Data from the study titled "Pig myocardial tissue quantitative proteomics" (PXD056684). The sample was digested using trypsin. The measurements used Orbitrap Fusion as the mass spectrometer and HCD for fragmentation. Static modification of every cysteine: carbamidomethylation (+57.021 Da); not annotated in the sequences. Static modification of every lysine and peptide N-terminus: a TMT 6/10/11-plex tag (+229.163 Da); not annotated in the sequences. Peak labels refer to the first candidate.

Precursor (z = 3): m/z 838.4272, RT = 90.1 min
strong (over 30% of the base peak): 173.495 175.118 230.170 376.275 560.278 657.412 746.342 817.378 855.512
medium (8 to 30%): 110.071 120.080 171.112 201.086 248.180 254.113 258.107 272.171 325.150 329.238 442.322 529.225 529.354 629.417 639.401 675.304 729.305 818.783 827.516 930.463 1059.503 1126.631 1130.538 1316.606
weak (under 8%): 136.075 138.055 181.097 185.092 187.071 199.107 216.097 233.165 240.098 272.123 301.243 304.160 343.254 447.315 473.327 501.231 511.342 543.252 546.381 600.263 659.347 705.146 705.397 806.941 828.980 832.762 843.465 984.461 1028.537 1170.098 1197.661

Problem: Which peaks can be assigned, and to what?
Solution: 175.118: y1 +R, 304.160: y2 +E, 560.278: y4 +QQ, 675.304: y5 +D, 746.342: y6 +A, 817.378: y7 +A, 930.463: y8 +L, 1059.503: y9 +E, 1130.538: y10 +A, 1316.606: y12 +GE, 329.238: b1 +V, 442.322: b2 +L, 529.354: b3 +S, 657.412: b4 +Q, 855.512: b6 +PT, 1126.631: b9 +PSS, 1197.661: b10 +A, 543.252: y4-NH3, 511.342: b3-H2O, 639.401: b4-H2O, 301.243: a1, 629.417: a4, 827.516: a6, 171.112: internal PT-CO, 181.097: internal PT-H2O, 185.092: internal PS, 187.071: internal GE, 199.107: internal PT, 201.086: internal EA, 216.097: internal SQ, 240.098: internal QE-H2O, 254.113: internal PSS-H2O, 258.107: internal QE, 272.123: internal PSS, 529.225: internal PSSAGE, 230.170: cleaved tag

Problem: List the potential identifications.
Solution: VLSQPTPSSAGEAELAADQQER
Probability correct: 99%

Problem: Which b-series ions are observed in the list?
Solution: b1, b2, b3, b4, b6, b9 and b10.

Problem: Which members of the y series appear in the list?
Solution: y1, y2, y4, y5, y6, y7, y8, y9, y10 and y12.

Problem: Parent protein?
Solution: Hsp70-binding protein 1 (A0A8D1TBQ2), residues 97 to 118 (not unique: other genes encoding it, 13).